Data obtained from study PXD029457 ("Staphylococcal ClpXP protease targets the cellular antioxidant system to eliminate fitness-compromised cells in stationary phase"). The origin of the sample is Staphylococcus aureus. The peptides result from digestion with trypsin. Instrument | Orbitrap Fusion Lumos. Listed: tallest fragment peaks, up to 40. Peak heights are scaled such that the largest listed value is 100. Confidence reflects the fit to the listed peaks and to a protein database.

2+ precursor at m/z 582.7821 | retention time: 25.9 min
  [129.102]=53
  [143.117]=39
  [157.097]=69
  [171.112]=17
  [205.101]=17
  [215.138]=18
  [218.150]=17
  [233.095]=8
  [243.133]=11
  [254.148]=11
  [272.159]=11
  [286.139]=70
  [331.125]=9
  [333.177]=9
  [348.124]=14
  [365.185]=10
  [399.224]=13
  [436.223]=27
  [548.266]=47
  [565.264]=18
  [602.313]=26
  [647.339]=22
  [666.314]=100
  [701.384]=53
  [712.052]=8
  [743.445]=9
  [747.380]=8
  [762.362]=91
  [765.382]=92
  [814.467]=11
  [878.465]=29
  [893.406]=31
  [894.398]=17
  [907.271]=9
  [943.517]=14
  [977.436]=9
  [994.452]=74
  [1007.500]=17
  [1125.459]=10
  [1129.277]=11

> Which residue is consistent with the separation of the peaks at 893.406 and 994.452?
The two peaks differ by 101.046; this matches threonine (T), residue mass 101.048.

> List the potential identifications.
GITMDVSQDAK
Certainty: 0.99

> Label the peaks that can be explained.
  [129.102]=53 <y(1)-H2O>
  [143.117]=39 <a(2)>
  [157.097]=69 <n/a>
  [171.112]=17 <b(2)>
  [205.101]=17 <n/a>
  [215.138]=18 <n/a>
  [218.150]=17 <y(2)>
  [233.095]=8 <n/a>
  [243.133]=11 <n/a>
  [254.148]=11 <b(3)-H2O>
  [272.159]=11 <b(3)>
  [286.139]=70 <n/a>
  [331.125]=9 <int(SQD)>
  [333.177]=9 <y(3)>
  [348.124]=14 <int(TMD)>
  [365.185]=10 <n/a>
  [399.224]=13 <n/a>
  [436.223]=27 <n/a>
  [548.266]=47 <y(5)>
  [565.264]=18 <n/a>
  [602.313]=26 <n/a>
  [647.339]=22 <y(6)>
  [666.314]=100 <n/a>
  [701.384]=53 <n/a>
  [712.052]=8 <n/a>
  [743.445]=9 <n/a>
  [747.380]=8 <n/a>
  [762.362]=91 <y(7)>
  [765.382]=92 <n/a>
  [814.467]=11 <n/a>
  [878.465]=29 <n/a>
  [893.406]=31 <y(8)>
  [894.398]=17 <n/a>
  [907.271]=9 <n/a>
  [943.517]=14 <n/a>
  [977.436]=9 <y(9)-NH3>
  [994.452]=74 <y(9)>
  [1007.500]=17 <n/a>
  [1125.459]=10 <n/a>
  [1129.277]=11 <n/a>
Further peaks fit a co-eluting peptide: GVEIVTEAM[Oxidation]AK [z=2] - 157.097 b(2); 286.139 b(3); 365.185 y(3); 399.224 b(4); 436.223 y(4); 565.264 y(5); 666.314 y(6); 765.382 y(7); 878.465 y(8)